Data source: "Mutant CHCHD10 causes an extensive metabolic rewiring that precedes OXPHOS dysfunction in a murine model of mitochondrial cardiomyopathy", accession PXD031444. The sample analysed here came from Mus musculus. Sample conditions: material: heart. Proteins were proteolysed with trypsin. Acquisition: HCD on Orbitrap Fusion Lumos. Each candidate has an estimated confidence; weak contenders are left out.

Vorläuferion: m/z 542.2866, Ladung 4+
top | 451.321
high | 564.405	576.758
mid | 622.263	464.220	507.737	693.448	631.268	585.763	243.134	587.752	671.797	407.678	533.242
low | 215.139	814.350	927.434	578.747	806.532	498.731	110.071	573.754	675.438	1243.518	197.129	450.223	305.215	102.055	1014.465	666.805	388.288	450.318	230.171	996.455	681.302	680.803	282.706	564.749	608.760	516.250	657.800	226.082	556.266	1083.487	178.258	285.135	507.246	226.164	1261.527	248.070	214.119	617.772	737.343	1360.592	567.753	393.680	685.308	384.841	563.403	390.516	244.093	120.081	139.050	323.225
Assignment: HFRDEELSC[Carbamidomethyl]SVLELK[TMTpro]
Chance of being right: 99%
Other candidates: none found
Calculated monoisotopic mass: 2165.1111 Da
Error: +2.8 ppm
Bond coverage: 12 of 14
Measured neutral mass: 2165.117 Da
Residues whose order the peaks leave open: H1-F2, R3-D4
Fragment matches: y1 (451.321), y1++ (226.164), y2 (564.405), y2++ (282.706), y3 (693.448), y4 (806.532), b2 (285.135), b4 (556.266), b5 (685.308), b6 (814.350), b6++ (407.678), b7 (927.434), b7++ (464.220), b8 (1014.465), b8++ (507.737), b9++ (587.752), b10 (1261.527), b10++ (631.268), b11 (1360.592), b11++ (680.803), b12++ (737.343), y3-H2O (675.438), b8-H2O (996.455), b8-H2O++ (498.731), b9-H2O++ (578.747), b10-H2O (1243.518), b10-H2O++ (622.263), b11-H2O++ (671.797), int(EL-CO) (215.139), int(EL) (243.134), int(SC[Carbamidomethyl]) (248.070), imm E (102.055), imm H (110.071), imm F (120.081), whole tag (305.215), b11++ 13C (681.302)